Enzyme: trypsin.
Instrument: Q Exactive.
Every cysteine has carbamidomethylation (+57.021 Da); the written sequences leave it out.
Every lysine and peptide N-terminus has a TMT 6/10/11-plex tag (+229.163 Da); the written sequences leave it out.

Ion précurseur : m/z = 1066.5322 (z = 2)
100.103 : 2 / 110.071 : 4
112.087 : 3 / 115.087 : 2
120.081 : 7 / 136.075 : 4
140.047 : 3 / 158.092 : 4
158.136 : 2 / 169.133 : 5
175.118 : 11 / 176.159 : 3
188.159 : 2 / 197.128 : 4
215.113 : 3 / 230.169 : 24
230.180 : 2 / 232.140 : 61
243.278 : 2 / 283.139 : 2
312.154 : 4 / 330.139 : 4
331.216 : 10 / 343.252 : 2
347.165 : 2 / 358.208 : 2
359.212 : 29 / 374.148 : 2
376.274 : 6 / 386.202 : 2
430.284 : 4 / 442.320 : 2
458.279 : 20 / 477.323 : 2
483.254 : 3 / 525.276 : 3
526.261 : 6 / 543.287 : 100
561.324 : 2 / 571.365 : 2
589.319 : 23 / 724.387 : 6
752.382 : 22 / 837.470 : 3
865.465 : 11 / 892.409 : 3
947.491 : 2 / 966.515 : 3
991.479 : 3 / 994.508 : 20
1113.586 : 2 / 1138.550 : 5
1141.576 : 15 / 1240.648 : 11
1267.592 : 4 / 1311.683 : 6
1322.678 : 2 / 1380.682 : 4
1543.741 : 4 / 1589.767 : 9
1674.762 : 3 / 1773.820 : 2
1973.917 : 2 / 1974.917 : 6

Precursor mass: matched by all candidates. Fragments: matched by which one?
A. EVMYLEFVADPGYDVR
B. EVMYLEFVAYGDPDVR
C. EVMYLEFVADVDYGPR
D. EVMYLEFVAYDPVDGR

Which one? D, EVMYLEFVAYDPVDGR.

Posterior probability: 99%
Peak assignments: 543.29: y5, 232.14: y2, 359.21: b1, 230.17: whole tag, 589.32: b3, 752.38: b4, 994.51: b6, 458.28: b2, 1141.58: b7, 865.47: b5, 1240.65: b8, 175.12: y1, 331.22: a1, 1589.77: b11, 120.08: imm(F), 526.26: y5-NH3, 1311.68: b9, 724.39: a4, 1138.55: y10, 169.13: int. PV-CO, 430.28: a2, 1380.68: y12, 158.09: y1-NH3, 1543.74: y13, 1267.59: y11, 330.14: y3-NH3, 197.13: int. PV, 136.08: imm(Y), 312.15: int. DPV, 892.41: y8, 215.11: y2-NH3, 112.09: imm(R-NH3), 966.52: a6, 837.47: a5, 1674.76: y14, 525.28: y5-H2O, 991.48: y9, 561.32: a3, 347.17: y3, 1113.59: a7